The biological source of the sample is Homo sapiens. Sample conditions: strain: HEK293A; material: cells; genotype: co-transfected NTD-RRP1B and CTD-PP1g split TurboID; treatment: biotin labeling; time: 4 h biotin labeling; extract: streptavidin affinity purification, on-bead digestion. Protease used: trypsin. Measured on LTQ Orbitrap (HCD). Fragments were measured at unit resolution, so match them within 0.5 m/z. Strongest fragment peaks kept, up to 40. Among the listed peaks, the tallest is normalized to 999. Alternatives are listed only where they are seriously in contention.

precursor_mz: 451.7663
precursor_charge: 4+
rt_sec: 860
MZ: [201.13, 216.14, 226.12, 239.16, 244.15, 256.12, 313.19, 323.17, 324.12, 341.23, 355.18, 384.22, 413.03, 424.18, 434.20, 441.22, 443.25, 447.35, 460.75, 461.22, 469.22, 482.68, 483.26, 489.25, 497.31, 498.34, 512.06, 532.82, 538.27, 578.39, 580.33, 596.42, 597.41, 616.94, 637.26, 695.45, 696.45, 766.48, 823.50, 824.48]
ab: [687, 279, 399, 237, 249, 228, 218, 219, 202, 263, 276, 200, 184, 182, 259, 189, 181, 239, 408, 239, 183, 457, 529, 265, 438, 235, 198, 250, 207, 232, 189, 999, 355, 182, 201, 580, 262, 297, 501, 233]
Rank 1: EVSKKPASGPGAVVRPPK [99%]
Modifications: none
Molecular formula: C80H138N24O23
Theoretical neutral mass: 1803.0367 Da
Cleavages seen: 11 of 17
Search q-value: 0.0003
Observed mass: 1803.036 Da
Fragment matches: 201.13: a2; 226.12: y2-H2O; 244.15: y2; 323.17: y3-H2O; 341.23: y3; 447.35: precursor-H2O^4+; 460.75: y9^2+; 489.25: y10^2+; 497.31: y4; 532.82: y11^2+; 578.39: y5-H2O; 596.42: y5; 597.41: y5 isotope; 616.94: y13^2+; 695.45: y6; 696.45: y6 isotope; 766.48: y7; 823.50: y8; 824.48: y8 isotope